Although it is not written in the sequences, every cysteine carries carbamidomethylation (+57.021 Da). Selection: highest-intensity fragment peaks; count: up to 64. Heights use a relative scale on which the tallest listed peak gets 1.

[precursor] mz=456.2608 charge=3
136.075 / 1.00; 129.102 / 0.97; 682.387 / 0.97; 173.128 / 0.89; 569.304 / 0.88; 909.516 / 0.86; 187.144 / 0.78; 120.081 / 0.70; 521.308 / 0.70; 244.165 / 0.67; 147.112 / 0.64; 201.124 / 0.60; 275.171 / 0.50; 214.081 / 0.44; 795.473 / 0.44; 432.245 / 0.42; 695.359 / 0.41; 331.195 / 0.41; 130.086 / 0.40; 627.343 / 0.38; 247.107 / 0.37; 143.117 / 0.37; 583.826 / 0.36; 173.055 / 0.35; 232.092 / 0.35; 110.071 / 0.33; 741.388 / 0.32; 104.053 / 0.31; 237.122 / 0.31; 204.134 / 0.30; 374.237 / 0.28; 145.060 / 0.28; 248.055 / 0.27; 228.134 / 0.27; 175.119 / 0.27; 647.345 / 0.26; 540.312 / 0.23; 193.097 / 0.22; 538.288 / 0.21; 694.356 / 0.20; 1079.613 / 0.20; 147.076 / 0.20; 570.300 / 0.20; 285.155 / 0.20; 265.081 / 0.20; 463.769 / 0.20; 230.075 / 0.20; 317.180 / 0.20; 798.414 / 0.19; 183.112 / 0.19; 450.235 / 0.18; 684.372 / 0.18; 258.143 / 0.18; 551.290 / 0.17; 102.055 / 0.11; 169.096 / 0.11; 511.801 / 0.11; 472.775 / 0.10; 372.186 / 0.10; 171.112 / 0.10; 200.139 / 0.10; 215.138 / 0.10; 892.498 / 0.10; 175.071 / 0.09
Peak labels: 129.10 = y1-H2O, 682.39 = y6, 173.13 = a2, 569.30 = y5, 909.52 = y8, 244.17 = y2, 147.11 = y1, 201.12 = b2, 214.08 = int. SSG-H2O, 795.47 = y7, 432.25 = y4, 331.20 = y3, 130.09 = y1-NH3, 627.34 = y12++, 143.12 = int. GL-CO, 583.83 = y11++, 232.09 = int. SSG, 110.07 = Imm-H, 145.06 = int. SG, 228.13 = int. LN, 540.31 = y10++, 1079.61 = y10, 147.08 = int. SS-CO, 285.16 = y5++, 183.11 = b2-H2O, 258.14 = int. SGL, 551.29 = y5-H2O, 511.80 = y9++, 372.19 = int. SGLN, 171.11 = int. GL, 200.14 = int. LN-CO, 892.50 = y8-NH3, 175.07 = int. SS
Best match: ISSGLNLLHTSPK - very strong
Elemental formula: C60H103N17O19
Theoretical neutral mass: 1365.7616 Da
Precursor error: -0.8 ppm
Measured neutral mass: 1365.761 Da

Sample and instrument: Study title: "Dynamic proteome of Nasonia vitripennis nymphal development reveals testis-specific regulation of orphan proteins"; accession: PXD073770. The material is from Nasonia vitripennis. Digestion: trypsin. MS used: Q Exactive HF.